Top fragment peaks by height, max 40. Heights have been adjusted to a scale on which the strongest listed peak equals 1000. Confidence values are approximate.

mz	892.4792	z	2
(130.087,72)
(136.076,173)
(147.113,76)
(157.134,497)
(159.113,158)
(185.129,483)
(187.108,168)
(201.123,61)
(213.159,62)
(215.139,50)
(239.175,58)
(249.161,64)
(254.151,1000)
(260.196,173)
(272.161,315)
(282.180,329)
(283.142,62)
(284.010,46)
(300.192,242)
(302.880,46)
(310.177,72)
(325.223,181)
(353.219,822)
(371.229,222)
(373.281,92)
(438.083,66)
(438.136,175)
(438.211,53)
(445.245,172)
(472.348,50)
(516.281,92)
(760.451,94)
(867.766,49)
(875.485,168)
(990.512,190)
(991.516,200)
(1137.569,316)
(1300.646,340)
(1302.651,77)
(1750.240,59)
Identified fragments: 147.113 (y1 +K) | 260.196 (y2 +L) | 373.281 (y3 +I) | 472.348 (y4 +V) | 760.451 (y7 +SSN) | 875.485 (y8 +D) | 990.512 (y9 +D) | 1137.569 (y10 +F) | 1300.646 (y11 +Y) | 185.129 (b2 +AI) | 272.161 (b3 +S) | 371.229 (b4 +V) | 130.087 (y1-NH3) | 254.151 (b3-H2O) | 353.219 (b4-H2O) | 157.134 (a2) | 159.113 (int. SV-CO) | 187.108 (int. SV) | 201.123 (int. IS) | 213.159 (int. VL) | 282.180 (int. ISV-H2O) | 300.192 (int. ISV) | 136.076 (imm. Y) | 991.516 (y9 13C)
Peptide matches:
1. AISVLYFDDSSNVILK | 99%
Elemental formula: C82H130N18O26
Calculated mass: 1782.9404 Da
Precursor mass error: +2.0 ppm
Bond coverage: 12 of 15
Measured neutral mass: 1782.944 Da
Stretches of unproven order: A1-I2, S10-N12

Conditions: The sample was obtained from Homo sapiens. Fragmented by HCD.